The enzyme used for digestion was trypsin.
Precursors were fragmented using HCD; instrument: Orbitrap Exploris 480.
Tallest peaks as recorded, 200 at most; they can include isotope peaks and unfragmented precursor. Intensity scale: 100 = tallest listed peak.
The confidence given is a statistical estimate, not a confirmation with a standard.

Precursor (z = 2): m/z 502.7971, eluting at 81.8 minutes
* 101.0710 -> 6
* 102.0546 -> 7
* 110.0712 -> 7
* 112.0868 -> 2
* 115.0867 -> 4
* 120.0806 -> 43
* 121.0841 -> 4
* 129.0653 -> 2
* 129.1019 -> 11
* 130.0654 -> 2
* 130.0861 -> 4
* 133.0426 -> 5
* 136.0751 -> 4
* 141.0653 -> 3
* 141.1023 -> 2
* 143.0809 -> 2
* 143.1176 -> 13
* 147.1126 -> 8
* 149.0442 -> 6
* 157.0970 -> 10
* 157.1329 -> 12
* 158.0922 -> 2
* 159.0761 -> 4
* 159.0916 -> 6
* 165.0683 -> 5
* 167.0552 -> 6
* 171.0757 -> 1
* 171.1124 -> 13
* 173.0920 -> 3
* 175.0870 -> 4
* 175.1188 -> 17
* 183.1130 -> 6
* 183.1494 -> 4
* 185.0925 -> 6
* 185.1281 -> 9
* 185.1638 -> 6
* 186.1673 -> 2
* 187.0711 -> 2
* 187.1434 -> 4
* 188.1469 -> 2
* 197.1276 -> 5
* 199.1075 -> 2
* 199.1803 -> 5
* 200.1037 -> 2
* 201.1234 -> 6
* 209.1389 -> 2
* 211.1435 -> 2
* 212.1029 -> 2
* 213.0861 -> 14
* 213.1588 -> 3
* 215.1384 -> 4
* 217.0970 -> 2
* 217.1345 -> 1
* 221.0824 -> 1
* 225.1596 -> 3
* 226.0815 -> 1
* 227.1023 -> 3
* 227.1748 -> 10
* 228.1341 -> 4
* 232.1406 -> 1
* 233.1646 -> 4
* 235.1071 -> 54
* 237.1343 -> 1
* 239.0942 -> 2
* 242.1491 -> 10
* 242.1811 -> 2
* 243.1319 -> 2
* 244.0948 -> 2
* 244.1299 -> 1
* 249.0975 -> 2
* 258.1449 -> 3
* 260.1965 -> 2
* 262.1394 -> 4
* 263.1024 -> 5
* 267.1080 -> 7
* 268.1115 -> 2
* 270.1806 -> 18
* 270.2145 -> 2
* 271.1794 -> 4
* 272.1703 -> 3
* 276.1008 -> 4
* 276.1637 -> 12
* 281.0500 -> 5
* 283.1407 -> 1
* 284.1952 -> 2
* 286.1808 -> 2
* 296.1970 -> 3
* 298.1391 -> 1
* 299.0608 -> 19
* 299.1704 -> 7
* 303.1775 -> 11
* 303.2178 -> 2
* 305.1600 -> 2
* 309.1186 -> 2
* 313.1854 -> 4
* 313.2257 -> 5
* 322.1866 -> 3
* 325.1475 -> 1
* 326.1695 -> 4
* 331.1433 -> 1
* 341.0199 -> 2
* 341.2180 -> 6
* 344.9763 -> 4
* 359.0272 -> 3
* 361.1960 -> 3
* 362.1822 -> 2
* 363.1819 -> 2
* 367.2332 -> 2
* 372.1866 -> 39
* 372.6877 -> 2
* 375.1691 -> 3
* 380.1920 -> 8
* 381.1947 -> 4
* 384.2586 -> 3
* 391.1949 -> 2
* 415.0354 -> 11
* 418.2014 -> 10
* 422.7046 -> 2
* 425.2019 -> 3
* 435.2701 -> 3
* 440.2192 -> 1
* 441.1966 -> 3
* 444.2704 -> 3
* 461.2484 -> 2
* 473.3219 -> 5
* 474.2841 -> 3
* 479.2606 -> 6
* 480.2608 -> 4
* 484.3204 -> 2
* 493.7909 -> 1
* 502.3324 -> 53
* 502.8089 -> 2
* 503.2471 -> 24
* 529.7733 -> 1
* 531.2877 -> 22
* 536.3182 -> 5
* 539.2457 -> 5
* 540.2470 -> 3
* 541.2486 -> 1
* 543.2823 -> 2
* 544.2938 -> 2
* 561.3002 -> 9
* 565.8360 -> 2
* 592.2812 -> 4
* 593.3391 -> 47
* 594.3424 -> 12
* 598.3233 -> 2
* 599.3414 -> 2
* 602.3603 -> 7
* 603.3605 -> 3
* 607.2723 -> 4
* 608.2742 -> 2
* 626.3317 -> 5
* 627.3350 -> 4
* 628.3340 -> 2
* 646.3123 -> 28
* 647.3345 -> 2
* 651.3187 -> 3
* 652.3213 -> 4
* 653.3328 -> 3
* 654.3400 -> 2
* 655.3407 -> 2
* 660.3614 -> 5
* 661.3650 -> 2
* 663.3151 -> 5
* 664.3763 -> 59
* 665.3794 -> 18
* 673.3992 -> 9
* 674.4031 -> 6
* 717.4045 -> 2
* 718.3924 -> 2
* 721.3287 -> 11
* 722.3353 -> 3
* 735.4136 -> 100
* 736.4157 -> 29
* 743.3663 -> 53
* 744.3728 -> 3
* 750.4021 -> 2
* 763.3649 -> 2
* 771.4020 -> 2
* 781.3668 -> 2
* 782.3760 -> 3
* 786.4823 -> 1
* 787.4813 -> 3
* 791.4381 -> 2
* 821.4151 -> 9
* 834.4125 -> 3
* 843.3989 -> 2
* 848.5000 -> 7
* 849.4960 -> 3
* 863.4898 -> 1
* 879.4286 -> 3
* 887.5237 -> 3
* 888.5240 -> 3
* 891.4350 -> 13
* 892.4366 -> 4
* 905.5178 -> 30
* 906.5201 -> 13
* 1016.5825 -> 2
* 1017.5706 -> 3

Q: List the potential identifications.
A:
1. VGIAAGTIFR (99%)

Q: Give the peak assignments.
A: imm(R-NH3) 112.09 | imm(F) 120.08 | imm(F) iso1 121.08 | a2 129.10 | b2 157.10 | y1-NH3 158.09 | y1 175.12 | int(AAG) 200.10 | int(GIA) 242.15 | b3 270.18 | y2-NH3 305.16 | int(GIAA) 313.19 | a4 313.23 | y2 322.19 | b4 341.22 | y3 435.27 | precursor-H2O^2 493.79 | y4 536.32 | y5 593.34 | y5 iso1 594.34 | y6 664.38 | y6 iso1 665.38 | y7-H2O 717.40 | y7-NH3 718.39 | y7 735.41 | y7 iso1 736.42 | y8 848.50 | y8 iso1 849.50 | y9 905.52 | y9 iso1 906.52
Another precursor seems to contribute: EHIVFPEINYDK, 3+, precursor 501.92. Ions: y1 147.11 | y2 262.14 | b2 267.11 | b3 380.19 | y3 425.20 | b4 479.26 | y4 539.25 | b5 626.33 | y6 781.37